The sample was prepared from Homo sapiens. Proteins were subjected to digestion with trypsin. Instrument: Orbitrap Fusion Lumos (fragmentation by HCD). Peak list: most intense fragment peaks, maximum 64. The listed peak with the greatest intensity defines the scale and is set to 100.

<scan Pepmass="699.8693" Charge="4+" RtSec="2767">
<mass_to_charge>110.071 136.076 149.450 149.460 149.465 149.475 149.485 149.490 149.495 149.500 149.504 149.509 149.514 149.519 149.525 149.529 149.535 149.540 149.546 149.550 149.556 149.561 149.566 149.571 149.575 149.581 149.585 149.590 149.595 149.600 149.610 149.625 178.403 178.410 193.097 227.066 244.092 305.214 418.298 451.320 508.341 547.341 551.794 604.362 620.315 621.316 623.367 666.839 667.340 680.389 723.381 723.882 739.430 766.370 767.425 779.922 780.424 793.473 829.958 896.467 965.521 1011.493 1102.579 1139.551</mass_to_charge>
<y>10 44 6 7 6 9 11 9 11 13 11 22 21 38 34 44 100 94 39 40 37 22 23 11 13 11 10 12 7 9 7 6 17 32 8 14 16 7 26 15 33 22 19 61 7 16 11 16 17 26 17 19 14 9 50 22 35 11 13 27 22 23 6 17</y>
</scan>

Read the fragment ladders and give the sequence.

Since the precursor at m/z 699.8693 has charge 4+, its neutral mass is 2795.448 Da.

The y ladder begins at 19.018 (water plus a proton) and is read from the C-terminus:
y1 451.320: +432.302 = K(+304.21)
y2 508.341: +57.021 = G
y3 623.367: +115.026 = maybe D
y4 680.389: +57.022 = G
y5 793.473: +113.084 = L/I
y7 965.521: +172.048 = perhaps D + G (order unknown)
y8 1102.579: +137.058 = H
Difference between MH+ and the last y ion: 1693.88 = a gap (residues unknown)

b ladder (N-terminus first), start = proton (1.007):
b1 418.298: +417.291 = L/I with the terminal +304.21
b2 547.341: +129.043 = E
b3 604.362: +57.021 = G
b4 767.425: +163.063 = Y
b5 896.467: +129.042 = E
b6 1011.493: +115.026 = D
b7 1139.551: +128.058 = Q

Between the cleavages of b 1139.551 and y 1102.579, by the precursor mass: 555.33 = a gap (residues unknown)

What the steps support is (tmtpro)-LEGYEDQ[gap 555.33]H[gap 172.048]LG[gap 115.026]GK(tmtpro); they leave the rest open. L = Leu or Ile.

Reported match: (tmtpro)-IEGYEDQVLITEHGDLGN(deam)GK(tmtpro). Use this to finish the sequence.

The gap of 555.33 is VLITE, calculated 555.327.
The gap of 172.048 is GD, calculated 172.048.
The gap of 115.026 is N(deam), calculated 115.027.
Peptide mass: 2795.447 Da (calculated).

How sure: almost certain
Labelled peaks: y1 451.320 | y2 508.341 | y3 623.367 | y4 680.389 | y5 793.473 | y7 965.521 | y8 1102.579 | y8^2 551.794 | y10^2 666.839 | y11^2 723.381 | y12^2 779.922 | b1 418.298 | b2 547.341 | b3 604.362 | b4 767.425 | b5 896.467 | b6 1011.493 | b7 1139.551 | a4 739.430 | imm H 110.071 | imm Y 136.076 | tag ion 305.214 | y10^2+i 667.340 | y11^2+i 723.882 | y12^2+i 780.424